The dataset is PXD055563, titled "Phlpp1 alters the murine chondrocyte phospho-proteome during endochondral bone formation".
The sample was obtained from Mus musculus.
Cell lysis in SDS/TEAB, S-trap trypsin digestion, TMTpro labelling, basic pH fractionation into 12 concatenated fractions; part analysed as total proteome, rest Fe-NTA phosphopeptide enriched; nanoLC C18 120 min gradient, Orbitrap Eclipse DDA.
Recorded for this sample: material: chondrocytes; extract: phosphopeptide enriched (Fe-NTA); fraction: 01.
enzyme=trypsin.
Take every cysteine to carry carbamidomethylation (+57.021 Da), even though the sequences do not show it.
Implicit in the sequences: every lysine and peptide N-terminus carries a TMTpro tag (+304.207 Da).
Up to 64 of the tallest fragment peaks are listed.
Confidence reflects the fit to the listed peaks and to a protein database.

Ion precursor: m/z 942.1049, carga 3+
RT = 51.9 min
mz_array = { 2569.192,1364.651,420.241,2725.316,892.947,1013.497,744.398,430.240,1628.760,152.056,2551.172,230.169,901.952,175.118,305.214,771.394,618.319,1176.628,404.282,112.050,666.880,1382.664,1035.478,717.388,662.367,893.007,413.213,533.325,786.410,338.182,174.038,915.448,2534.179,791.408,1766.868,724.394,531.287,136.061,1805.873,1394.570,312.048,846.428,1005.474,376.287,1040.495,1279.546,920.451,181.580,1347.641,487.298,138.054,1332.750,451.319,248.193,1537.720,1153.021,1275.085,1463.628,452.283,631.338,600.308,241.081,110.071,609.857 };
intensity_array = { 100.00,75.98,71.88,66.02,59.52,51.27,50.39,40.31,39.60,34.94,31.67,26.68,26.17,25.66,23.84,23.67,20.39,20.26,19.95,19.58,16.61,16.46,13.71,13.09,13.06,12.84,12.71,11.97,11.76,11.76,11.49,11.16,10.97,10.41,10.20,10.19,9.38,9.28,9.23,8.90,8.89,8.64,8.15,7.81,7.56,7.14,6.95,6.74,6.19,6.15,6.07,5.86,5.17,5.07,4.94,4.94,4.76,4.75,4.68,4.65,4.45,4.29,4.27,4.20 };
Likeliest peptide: VEEEEDEDDNKS[Phospho]VSTPSAR (confidence 0.99)
Elemental formula: C100[13C]14H185N26[15N]4O50P; Error: -0.6 ppm; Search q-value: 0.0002; Residues whose order the peaks leave open: E7-D8, N10-S12, P16-A18
Fragment assignments: y1 175.118 | y4 430.240 | y5 531.287 | y6 618.319 | y7 717.388 | b1 404.282 | b2 533.325 | b3 662.367 | b4 791.408 | b5 920.451 | b6 1035.478 | b8 1279.546 | b9 1394.570 | y4-NH3 413.213 | y6-H2O 600.308 | y8-H3PO4 786.410 | y9-H3PO4++ 609.857 | y10-H3PO4 1332.750 | y10-H3PO4++ 666.880 | y11-H3PO4++ 724.394 | y13-H3PO4++ 846.428 | b12-H3PO4++ 1005.474 | a1 376.287 | tag ion 305.214